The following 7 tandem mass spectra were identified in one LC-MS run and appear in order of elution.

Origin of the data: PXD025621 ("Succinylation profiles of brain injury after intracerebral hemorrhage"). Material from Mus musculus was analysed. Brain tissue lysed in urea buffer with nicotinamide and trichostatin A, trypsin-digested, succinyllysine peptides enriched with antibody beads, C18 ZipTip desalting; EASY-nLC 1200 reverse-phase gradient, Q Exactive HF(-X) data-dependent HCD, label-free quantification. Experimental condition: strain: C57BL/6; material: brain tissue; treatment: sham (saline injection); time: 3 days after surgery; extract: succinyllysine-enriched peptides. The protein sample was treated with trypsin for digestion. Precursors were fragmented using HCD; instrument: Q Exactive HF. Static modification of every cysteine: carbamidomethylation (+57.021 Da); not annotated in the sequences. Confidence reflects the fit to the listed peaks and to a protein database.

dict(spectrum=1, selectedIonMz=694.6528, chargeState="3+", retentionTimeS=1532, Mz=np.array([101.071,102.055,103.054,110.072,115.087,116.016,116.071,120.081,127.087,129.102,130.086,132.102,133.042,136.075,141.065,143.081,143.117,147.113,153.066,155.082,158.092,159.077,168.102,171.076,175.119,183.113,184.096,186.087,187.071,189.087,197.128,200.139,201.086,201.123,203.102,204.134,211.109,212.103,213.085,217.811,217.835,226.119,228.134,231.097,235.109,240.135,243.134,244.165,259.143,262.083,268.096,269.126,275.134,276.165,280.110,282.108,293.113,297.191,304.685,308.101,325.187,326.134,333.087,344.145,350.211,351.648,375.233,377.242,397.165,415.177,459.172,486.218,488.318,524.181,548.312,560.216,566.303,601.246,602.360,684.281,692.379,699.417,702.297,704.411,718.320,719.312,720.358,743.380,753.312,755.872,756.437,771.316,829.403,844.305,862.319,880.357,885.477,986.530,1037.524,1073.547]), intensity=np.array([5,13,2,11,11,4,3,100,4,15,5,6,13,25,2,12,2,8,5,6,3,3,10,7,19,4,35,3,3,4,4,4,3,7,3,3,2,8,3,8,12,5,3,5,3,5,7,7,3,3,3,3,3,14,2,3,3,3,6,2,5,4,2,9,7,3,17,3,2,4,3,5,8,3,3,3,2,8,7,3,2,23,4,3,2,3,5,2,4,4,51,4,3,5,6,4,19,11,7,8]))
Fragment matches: 175.119 = y_1 +R, 276.165 = y_2 +T, 375.233 = y_3 +V, 488.318 = y_4 +L, 602.360 = y_5 +N, 699.417 = y_6 +P, 350.211 = y_6^2, 756.437 = y_7 +G, 885.477 = y_8 +E, 986.530 = y_9 +T, 1073.547 = y_10 +S, 143.081 = b_2 +AA, 486.218 = b_4 +DK[Succinyl], 601.246 = b_5 +D, 702.297 = b_6 +T, 351.648 = b_6^2, 862.319 = b_7 +C, 158.092 = y_1-NH3, 259.143 = y_2-NH3, 684.281 = b_6-H2O, 844.305 = b_7-H2O, 115.087 = a_2, 127.087 = internal GP-CO, 155.082 = internal GP, 159.077 = internal AD-CO, 171.076 = internal ST-H2O, 183.113 = internal VT-H2O, 187.071 = internal AD, 189.087 = internal ST, 200.139 = internal NL-CO, 201.123 = internal VT, 203.102 = internal TE-CO, 212.103 = internal PN, 213.085 = internal TE-H2O, 228.134 = internal NL, 231.097 = internal TE, 235.109 = internal FS, 262.083 = internal TC, 269.126 = internal GPN, 325.187 = internal PNL, 344.145 = internal DK[Succinyl], 459.172 = internal DK[Succinyl]D, 524.181 = internal DTCF, 560.216 = internal DK[Succinyl]DT, 102.055 = imm. E, 120.081 = imm. F, 133.042 = imm. C(cam)
Proposed peptide: AADK[Succinyl]DTCFSTEGPNLVTR
Certainty: very strong
Other candidates: none in contention
Modified residues: succinylation on K4
Order taken from the database: D3-K4

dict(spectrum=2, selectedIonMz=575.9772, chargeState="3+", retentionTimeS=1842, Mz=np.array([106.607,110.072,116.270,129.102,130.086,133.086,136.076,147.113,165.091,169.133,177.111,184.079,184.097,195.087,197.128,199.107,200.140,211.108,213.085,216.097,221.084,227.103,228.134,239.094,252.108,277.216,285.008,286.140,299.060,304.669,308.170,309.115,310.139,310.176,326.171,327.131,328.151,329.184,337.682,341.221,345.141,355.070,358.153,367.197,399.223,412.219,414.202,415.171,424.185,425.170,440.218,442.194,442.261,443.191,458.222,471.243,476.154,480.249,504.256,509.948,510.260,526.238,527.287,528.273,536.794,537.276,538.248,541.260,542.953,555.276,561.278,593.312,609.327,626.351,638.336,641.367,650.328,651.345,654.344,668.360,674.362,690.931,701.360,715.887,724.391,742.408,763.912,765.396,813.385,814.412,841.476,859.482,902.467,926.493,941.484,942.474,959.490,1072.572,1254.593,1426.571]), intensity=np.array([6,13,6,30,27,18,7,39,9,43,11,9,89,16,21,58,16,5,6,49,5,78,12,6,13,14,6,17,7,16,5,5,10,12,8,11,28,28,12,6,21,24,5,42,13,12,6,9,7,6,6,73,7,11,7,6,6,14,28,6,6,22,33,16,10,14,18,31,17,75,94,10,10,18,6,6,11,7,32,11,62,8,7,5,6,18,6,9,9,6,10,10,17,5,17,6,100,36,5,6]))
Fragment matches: 147.113 = y_1 +K, 310.176 = y_2 +Y, 367.197 = y_3 +G, 504.256 = y_4 +H, 561.278 = y_5 +G, 674.362 = y_6 +I, 337.682 = y_6^2, 902.467 = y_7 +K[Succinyl], 959.490 = y_8 +G, 480.249 = y_8^2, 1072.572 = y_9 +L, 536.794 = y_9^2, 765.396 = y_13^2, 542.953 = y_14^3 +P, 197.128 = b_2 +VP, 326.171 = b_3 +E, 541.260 = b_5 +TN, 654.344 = b_6 +I, 129.102 = y_1-H2O, 130.086 = y_1-NH3, 942.474 = y_8-NH3, 169.133 = a_2, 626.351 = a_6, 252.108 = internal GHG, 308.170 = internal IGH, 310.139 = internal PET-H2O, 327.131 = internal ETN-H2O, 328.151 = internal PET, 329.184 = internal TNI, 341.221 = internal NIL, 345.141 = internal ETN, 358.153 = internal HGY, 399.223 = internal LGK[Succinyl], 415.171 = internal GHGY, 442.194 = internal PETN, 458.222 = internal ETNI, 555.276 = internal PETNI, 668.360 = internal PETNIL, 110.072 = imm. H, 136.076 = imm. Y
Proposed peptide: VPETNILGK[Succinyl]IGHGYK
Certainty: very strong
Other candidates: none in contention
Modified residues: succinylation on K9
Order taken from the database: T4-N5

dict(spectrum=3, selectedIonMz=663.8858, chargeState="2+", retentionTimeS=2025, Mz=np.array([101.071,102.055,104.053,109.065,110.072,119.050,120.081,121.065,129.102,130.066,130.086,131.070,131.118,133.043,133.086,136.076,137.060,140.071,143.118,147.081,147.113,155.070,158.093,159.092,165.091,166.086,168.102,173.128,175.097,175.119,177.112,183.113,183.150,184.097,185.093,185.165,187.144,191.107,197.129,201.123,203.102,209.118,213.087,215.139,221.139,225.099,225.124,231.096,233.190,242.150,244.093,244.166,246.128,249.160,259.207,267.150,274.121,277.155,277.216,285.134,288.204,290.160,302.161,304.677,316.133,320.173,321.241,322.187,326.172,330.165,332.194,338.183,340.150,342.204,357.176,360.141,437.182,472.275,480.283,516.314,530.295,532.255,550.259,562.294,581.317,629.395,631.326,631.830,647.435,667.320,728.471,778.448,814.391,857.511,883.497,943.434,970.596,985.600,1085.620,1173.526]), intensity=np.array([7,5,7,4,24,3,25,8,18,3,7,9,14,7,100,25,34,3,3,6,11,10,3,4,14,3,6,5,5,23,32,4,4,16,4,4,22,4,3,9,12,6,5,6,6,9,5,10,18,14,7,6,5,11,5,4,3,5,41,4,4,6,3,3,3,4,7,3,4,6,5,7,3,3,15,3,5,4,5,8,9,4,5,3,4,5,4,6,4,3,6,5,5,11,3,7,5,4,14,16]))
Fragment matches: 175.119 = y_1 +R, 288.204 = y_2 +I, 516.314 = y_3 +K[Succinyl], 629.395 = y_4 +L, 728.471 = y_5 +V, 857.511 = y_6 +E, 970.596 = y_7 +I, 1085.620 = y_8 +D, 242.150 = b_2 +IQ, 357.176 = b_3 +D, 158.093 = y_1-NH3, 225.124 = b_2-NH3, 340.150 = b_3-NH3, 101.071 = imm. Q, 102.055 = imm. E
Proposed peptide: IQDIEVLK[Succinyl]IR
Certainty: strong
Other candidates: none in contention
Modified residues: succinylation on K8
Order taken from the database: I1-Q2

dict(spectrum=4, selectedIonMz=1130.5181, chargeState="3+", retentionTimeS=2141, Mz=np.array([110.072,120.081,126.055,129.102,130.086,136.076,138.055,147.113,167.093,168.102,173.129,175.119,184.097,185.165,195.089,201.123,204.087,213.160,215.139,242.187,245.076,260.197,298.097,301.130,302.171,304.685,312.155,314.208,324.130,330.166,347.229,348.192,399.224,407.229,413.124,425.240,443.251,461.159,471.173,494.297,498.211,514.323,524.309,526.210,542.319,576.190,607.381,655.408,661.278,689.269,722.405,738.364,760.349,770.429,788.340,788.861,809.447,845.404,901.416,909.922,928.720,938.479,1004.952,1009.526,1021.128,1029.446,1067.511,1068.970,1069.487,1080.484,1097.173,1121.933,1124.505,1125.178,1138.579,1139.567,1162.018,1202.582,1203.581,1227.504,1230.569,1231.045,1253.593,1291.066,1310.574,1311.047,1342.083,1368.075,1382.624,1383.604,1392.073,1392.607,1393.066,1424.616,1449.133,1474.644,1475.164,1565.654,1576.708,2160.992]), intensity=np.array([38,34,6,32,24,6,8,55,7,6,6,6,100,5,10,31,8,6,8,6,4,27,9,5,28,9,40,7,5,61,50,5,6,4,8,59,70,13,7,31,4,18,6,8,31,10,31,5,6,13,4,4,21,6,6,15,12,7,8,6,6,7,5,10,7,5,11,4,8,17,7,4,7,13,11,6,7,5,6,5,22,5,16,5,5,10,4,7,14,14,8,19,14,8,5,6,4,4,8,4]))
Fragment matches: 147.113 = y_1 +K, 260.197 = y_2 +I, 347.229 = y_3 +S, 494.297 = y_4 +F, 607.381 = y_5 +I, 722.405 = y_6 +D, 809.447 = y_7 +S, 938.479 = y_8 +E, 1009.526 = y_9 +A, 1253.593 = y_11 +DE, 1382.624 = y_12 +E, 760.349 = y_13^2 +H, 1576.708 = y_14 +G, 788.861 = y_14^2, 845.404 = y_15^2 +I, 909.922 = y_16^2 +E, 1080.484 = y_19^2 +PED, 1162.018 = y_20^2 +Y, 1310.574 = y_22^2 +CH, 1368.075 = y_23^2 +D, 1424.616 = y_24^2 +L, 330.166 = b_2 +K[Succinyl]T, 443.251 = b_3 +L, 542.319 = b_4 +V, 655.408 = b_5 +L, 770.429 = b_6 +D, 1067.511 = b_8 +CH, 1230.569 = b_9 +Y, 1068.970 = b_17^2, 1291.066 = b_21^2, 1392.073 = b_23^2 +SD, 129.102 = y_1-H2O, 130.086 = y_1-NH3, 242.187 = y_2-H2O, 901.416 = y_16-NH3^2, 312.155 = b_2-H2O, 425.240 = b_3-H2O, 524.309 = b_4-H2O, 201.123 = a_1, 302.171 = a_2, 514.323 = a_4, 1202.582 = a_9, 1124.505 = p-H2O^3, 167.093 = internal GH-CO, 185.165 = internal LV-CO, 195.089 = internal GH, 213.160 = internal LV, 215.139 = internal TL, 245.076 = internal ED, 298.097 = internal CH, 301.130 = internal HY, 314.208 = internal TLV, 324.130 = internal GHE, 348.192 = internal IFS, 413.124 = internal DCH, 461.159 = internal CHY, 471.173 = internal PEDE, 526.210 = internal LDCH, 576.190 = internal DCHY, 110.072 = imm. H, 120.081 = imm. F, 136.076 = imm. Y, 1203.581 = a_9 13C
Proposed peptide: K[Succinyl]TLVLDCHYPEDEIGHEDEAESDIFSIK
Certainty: very strong
Other candidates: none in contention
Modified residues: succinylation on K1
Order taken from the database: K1-T2, C7-H8, P10-D12, D18-E19

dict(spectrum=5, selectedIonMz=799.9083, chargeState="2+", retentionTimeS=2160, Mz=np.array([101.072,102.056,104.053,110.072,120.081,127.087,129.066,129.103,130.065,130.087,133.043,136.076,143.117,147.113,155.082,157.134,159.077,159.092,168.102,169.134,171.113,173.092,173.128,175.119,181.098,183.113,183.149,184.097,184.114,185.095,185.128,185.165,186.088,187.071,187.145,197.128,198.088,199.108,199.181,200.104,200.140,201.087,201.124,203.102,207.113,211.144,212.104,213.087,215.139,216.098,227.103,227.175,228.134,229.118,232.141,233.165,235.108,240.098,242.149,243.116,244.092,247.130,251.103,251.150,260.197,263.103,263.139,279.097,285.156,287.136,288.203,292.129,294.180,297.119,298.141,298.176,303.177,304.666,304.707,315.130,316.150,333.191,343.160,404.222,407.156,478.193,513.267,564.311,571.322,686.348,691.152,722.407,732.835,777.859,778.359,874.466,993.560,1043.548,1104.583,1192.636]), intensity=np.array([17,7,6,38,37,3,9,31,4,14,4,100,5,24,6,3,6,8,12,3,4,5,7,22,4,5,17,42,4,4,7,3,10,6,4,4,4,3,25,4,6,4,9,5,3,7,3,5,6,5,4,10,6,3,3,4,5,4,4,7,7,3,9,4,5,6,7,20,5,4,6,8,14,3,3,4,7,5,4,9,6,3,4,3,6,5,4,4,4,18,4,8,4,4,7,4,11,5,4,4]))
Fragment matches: 147.113 = y_1 +K, 294.180 = y_2 +F, 722.407 = y_5 +SK[Succinyl]I, 993.560 = y_8 +GTL, 129.066 = b_2 +GA, 292.129 = b_3 +Y, 407.156 = b_4 +D, 478.193 = b_5 +A, 129.103 = y_1-H2O, 130.087 = y_1-NH3, 1104.583 = y_9-NH3, 101.072 = a_2, 287.136 = internal QGT, 315.130 = internal DAQ, 120.081 = imm. F, 136.076 = imm. Y
Proposed peptide: GAYDAQGTLSK[Succinyl]IFK
Certainty: very strong
Other candidates: none in contention
Modified residues: succinylation on K11
Order taken from the database: G1-A2, G7-L9, S10-I12

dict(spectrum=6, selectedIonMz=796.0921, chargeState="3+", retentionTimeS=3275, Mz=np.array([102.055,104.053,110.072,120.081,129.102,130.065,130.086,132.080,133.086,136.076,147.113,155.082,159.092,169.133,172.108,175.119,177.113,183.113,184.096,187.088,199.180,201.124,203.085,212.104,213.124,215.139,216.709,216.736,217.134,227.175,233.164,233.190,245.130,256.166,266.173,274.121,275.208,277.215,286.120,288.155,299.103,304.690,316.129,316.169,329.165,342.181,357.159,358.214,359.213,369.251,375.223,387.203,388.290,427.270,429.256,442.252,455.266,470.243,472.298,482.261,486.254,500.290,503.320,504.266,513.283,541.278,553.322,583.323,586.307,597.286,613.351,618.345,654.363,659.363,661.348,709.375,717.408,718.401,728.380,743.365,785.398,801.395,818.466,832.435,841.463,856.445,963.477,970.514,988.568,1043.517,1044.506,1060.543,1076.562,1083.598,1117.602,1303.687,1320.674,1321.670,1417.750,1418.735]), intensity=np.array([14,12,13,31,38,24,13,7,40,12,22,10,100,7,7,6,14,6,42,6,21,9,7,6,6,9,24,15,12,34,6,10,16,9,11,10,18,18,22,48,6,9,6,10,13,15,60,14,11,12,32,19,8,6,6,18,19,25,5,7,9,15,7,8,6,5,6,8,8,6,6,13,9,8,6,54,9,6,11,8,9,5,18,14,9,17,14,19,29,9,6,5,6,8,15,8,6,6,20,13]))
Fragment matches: 147.113 = y_1 +K, 375.223 = y_2 +K[Succinyl], 504.266 = y_3 +E, 718.401 = y_5 +TL, 832.435 = y_6 +N, 963.477 = y_7 +M, 1076.562 = y_8 +I, 1320.674 = y_10 +PF, 1417.750 = y_11 +P, 709.375 = y_11^2, 227.175 = b_2 +IL, 358.214 = b_3 +M, 429.256 = b_4 +A, 500.290 = b_5 +A, 654.363 = b_7 +PG, 785.398 = b_8 +M, 856.445 = b_9 +A, 129.102 = y_1-H2O, 130.086 = y_1-NH3, 486.254 = y_3-H2O, 970.514 = y_17-H2O^2, 199.180 = a_2, 472.298 = a_5, 274.121 = internal MAA, 286.120 = internal PGM, 316.169 = internal LMA, 342.181 = internal PPF, 357.159 = internal APGM, 387.203 = internal LMAA, 455.266 = internal IPPF, 470.243 = internal PGMAI, 586.307 = internal PPFIM, 102.055 = imm. E, 104.053 = imm. M, 120.081 = imm. F, 1321.670 = y_10 13C
Proposed peptide: ILMAAPGMAIPPFIMNTLEK[Succinyl]K
Certainty: very strong
Other candidates: none in contention
Modified residues: succinylation on K20
Order taken from the database: P6-G7, P12-F13, T17-L18

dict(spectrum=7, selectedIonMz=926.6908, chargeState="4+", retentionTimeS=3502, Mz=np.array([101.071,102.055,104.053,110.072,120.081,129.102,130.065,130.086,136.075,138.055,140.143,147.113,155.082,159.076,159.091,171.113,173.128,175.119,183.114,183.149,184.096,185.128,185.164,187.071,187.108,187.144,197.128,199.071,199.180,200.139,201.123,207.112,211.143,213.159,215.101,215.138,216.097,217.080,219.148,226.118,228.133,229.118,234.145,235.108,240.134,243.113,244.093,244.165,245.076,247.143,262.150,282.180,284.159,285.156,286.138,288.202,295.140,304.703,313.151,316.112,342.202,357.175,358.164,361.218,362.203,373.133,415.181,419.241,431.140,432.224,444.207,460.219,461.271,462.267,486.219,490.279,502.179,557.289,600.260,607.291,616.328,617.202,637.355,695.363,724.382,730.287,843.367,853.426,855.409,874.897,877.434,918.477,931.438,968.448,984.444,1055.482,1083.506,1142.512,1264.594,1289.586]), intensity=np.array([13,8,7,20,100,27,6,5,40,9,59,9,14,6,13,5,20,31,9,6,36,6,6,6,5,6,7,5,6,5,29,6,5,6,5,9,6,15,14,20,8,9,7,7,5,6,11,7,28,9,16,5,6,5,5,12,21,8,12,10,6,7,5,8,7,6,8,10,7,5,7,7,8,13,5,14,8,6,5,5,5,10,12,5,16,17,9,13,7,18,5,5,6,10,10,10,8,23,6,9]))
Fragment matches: 175.119 = y_1 +R, 288.202 = y_2 +I, 419.241 = y_3 +M, 490.279 = y_4 +A, 637.355 = y_5 +F, 724.382 = y_6 +S, 853.426 = y_7 +E, 968.448 = y_8 +D, 1055.482 = y_9 +S, 1142.512 = y_10 +S, 1289.586 = y_11 +F, 874.897 = y_16^2, 931.438 = y_17^2 +L, 245.076 = b_2 +DE, 316.112 = b_3 +A, 431.140 = b_4 +D, 502.179 = b_5 +A, 617.202 = b_6 +D, 730.287 = b_7 +L, 843.367 = b_8 +I, 217.080 = a_2, 216.097 = internal GAS, 226.118 = internal PGA, 313.151 = internal PGAS, 342.202 = internal DLI, 357.175 = internal AGK[Succinyl], 373.133 = internal ADAD, 415.181 = internal GK[Succinyl]E, 460.219 = internal PGASF, 486.219 = internal AGK[Succinyl]E, 102.055 = imm. E, 104.053 = imm. M, 120.081 = imm. F
Proposed peptide: DEADADLINAGK[Succinyl]ETVTVLPGASFFSSDESFAMIR
Certainty: very strong
Other candidates: none in contention
Modified residues: succinylation on K12
Order taken from the database: D1-E2, N9-V17, P19-F23